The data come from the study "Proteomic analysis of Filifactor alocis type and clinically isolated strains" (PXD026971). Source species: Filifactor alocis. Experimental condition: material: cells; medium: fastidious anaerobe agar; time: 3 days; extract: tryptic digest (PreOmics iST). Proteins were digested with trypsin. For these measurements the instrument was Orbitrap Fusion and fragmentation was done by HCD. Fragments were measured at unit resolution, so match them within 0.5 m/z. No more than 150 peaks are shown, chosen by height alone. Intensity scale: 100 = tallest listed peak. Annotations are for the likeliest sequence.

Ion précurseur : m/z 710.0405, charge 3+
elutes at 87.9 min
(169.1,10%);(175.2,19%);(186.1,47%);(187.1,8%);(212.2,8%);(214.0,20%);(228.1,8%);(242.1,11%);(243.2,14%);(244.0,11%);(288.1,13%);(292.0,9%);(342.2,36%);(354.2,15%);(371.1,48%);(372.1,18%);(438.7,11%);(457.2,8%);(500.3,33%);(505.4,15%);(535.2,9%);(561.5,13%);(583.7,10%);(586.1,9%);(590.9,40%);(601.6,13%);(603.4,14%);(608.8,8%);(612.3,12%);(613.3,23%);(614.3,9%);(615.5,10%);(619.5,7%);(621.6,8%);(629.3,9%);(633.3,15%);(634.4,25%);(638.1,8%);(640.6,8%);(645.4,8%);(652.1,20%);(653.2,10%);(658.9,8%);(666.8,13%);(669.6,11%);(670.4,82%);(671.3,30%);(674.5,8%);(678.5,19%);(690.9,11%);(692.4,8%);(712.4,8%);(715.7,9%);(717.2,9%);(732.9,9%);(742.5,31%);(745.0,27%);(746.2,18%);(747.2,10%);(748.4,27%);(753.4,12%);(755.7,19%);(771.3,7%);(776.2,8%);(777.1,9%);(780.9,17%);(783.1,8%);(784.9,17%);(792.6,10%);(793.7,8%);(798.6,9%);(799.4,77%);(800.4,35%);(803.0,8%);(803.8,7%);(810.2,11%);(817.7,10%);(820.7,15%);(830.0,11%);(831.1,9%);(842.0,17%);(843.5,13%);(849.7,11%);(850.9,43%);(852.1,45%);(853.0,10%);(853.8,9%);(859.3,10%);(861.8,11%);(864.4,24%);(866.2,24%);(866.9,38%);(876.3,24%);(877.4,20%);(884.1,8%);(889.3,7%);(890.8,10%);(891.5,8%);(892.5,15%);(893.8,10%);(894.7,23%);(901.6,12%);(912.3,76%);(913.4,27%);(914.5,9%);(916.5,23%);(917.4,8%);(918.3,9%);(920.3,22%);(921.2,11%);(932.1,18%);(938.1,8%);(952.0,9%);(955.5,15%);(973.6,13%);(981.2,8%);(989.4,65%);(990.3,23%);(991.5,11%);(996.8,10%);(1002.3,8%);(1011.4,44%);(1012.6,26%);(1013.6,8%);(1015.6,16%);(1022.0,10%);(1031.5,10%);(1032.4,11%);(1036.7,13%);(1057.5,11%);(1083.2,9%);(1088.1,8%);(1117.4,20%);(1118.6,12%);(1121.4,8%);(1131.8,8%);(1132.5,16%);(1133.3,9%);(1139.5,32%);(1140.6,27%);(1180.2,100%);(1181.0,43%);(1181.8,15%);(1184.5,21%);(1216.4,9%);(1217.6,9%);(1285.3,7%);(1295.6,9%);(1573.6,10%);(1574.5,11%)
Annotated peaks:
y1+	175.2
y3+	371.1
y4+	500.3
y5+	613.3
y6+	670.4
y7+	799.4
y8+	912.3
y8++	457.2
y9+	1011.4
y10+	1139.5
y12++	690.9
b2+	214.0
b3+	342.2
b6+	633.3
b8+	876.3
b9+	989.4
b10+	1117.4
b11+	1216.4
b11++	608.8
y10-H2O+	1121.4
b8-NH3+	859.3
a2+	186.1
y13++ or b7+	748.4
y5+ isotope	614.3
y6+ isotope	671.3
y7+ isotope	800.4
y8+ isotope	913.4
b9+ isotope	990.3
b10+ isotope	1118.6
y10+ isotope	1140.6
Leading candidate: NVQYGADQIQVLEGLEPVR (almost certain, 99%)
Modifications: none; Chemical formula: C93H150N26O31; Intensity explained: 35%; Protein's organism: Filifactor alocis; Residues whose order the peaks leave open: N1-V2, Y4-A6, P17-V18